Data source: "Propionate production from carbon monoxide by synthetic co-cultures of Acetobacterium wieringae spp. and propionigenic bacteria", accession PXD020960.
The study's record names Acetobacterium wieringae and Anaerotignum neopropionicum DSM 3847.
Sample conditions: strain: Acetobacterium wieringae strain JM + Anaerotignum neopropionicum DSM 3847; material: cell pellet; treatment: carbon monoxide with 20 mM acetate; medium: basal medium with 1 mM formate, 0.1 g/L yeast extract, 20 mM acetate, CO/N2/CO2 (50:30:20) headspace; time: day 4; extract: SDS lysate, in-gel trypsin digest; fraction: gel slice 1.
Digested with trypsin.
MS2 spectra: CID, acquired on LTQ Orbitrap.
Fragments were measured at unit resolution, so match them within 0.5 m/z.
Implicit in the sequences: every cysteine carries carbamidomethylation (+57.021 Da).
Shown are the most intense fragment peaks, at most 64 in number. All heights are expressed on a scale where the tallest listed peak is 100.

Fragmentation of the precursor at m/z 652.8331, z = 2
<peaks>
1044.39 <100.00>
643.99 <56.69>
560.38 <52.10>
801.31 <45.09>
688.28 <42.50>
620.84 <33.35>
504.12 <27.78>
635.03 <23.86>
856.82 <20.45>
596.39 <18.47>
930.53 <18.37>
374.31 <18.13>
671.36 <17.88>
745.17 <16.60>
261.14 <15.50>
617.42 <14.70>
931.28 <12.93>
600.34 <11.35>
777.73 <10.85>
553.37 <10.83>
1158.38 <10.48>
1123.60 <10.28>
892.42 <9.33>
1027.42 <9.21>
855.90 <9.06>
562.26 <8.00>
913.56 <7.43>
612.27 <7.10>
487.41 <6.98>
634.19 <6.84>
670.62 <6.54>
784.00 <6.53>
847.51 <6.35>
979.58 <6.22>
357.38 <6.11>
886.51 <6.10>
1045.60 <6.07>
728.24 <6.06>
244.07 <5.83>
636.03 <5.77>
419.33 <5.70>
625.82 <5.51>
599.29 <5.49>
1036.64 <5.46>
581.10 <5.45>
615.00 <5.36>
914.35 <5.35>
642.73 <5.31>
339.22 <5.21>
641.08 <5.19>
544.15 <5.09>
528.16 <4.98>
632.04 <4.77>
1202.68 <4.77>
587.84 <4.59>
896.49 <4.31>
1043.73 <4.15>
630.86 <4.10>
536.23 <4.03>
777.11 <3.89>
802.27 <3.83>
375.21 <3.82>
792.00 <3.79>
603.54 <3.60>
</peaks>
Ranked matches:
- LM(ox)NEIQGELNK, almost certain
PTMs: oxidation on M2 | Elemental formula: C54H93N15O20S | Monoisotopic mass: 1303.6442 Da | Matched intensity: 60% | Bond coverage: 7 of 10 | Specificity: one end was not made by the enzyme | Order not shown by the fragments: M2-N3, G7-E8, L9-N10
Annotation:
y2 or b2	261.14
y3	374.31
b4	504.12
y5	560.38
y10^2+	596.39
b5-H2O	599.29
b5-NH3	600.34
b5	617.42
prec-H2O^2+	643.99
y6-NH3	671.36
y6	688.28
b6-NH3	728.24
b6	745.17
y7	801.31
y8	930.53
b8	931.28
b9-NH3 or y9-NH3	1027.42
y9 or b9	1044.39
b10	1158.38